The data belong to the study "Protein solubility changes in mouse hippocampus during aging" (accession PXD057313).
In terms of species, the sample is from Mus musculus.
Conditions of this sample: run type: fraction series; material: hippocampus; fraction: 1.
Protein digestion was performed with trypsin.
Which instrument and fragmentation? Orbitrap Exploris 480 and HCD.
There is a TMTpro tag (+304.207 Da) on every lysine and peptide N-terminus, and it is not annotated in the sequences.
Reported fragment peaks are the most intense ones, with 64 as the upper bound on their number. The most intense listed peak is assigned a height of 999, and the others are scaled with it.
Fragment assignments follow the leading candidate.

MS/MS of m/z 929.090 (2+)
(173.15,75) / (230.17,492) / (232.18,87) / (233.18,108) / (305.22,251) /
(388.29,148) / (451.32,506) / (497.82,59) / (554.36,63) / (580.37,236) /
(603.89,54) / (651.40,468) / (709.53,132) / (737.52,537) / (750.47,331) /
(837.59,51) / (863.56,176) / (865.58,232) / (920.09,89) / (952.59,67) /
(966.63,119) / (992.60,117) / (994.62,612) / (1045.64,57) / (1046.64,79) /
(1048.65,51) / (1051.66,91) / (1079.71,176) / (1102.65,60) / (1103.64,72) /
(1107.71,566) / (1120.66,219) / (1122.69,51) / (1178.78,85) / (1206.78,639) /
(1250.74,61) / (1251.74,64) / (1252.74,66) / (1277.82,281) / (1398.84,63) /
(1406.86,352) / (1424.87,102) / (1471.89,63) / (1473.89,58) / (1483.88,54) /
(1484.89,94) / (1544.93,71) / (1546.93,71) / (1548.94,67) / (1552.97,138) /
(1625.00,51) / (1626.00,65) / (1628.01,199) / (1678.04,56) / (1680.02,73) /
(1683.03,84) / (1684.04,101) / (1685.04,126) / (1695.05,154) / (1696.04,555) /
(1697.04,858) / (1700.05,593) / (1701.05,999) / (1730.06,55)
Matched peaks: 451.32 is y(1) +K | 580.37 is y(2) +E | 651.40 is y(3) +A | 750.47 is y(4) +V | 863.56 is y(5) +I | 992.60 is y(6) +E | 1120.66 is y(7) +Q | 737.52 is b(1) +K | 865.58 is b(2) +Q | 994.62 is b(3) +E | 1107.71 is b(4) +I | 554.36 is b(4)^2 | 1206.78 is b(5) +V | 603.89 is b(5)^2 | 1277.82 is b(6) +A | 1406.86 is b(7) +E | 1102.65 is y(7)-H2O | 1103.64 is y(7)-NH3 | 709.53 is a(1) | 837.59 is a(2) | 966.63 is a(3) | 1079.71 is a(4) | 1178.78 is a(5) | 920.09 is precursor-H2O^2 | 305.22 is whole tag
Putative peptide: KQEIVAEK
Confidence: 99%
Explained intensity: 50%
Bond coverage: 7 of 7
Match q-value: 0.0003
Protein: Coronin-1C (Coro1c, Q9WUM4)
Location: 205-212
Residues the ladder does not order: none